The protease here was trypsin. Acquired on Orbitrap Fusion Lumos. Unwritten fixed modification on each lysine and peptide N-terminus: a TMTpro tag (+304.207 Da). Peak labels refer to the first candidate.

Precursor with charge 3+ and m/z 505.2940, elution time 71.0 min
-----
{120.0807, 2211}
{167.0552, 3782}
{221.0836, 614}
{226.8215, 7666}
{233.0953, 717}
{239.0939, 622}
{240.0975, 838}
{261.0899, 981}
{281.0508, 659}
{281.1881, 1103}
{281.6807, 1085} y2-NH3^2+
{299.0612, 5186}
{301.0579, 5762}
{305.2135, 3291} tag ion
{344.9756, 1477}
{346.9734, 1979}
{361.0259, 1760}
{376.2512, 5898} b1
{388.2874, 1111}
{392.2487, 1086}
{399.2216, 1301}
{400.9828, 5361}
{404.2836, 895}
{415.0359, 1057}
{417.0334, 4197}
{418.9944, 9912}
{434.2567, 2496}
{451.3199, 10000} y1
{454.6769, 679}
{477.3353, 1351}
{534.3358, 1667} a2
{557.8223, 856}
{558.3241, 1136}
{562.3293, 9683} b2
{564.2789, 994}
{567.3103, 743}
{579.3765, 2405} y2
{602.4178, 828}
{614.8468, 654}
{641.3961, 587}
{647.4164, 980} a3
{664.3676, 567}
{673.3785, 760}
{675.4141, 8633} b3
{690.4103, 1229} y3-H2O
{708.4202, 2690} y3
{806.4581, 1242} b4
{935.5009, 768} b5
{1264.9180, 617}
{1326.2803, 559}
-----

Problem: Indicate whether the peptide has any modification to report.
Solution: None.

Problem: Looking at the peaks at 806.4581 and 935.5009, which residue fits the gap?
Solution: With a residue mass of 129.0426, glutamate (E) matches the gap of 129.0428.

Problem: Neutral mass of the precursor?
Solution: Taking the proton mass 1.00728 off the m/z and then multiplying by 3 gives 1512.860 Da.

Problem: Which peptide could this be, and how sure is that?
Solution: {"AWLMEQK": "99%"}

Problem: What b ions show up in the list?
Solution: b1, b2, b3, b4 and b5.

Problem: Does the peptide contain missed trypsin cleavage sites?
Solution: Zero.

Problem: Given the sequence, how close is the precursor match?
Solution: Error -1.2 ppm vs. calculated m/z 505.2946.

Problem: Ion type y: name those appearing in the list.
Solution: y1, y2 and y3.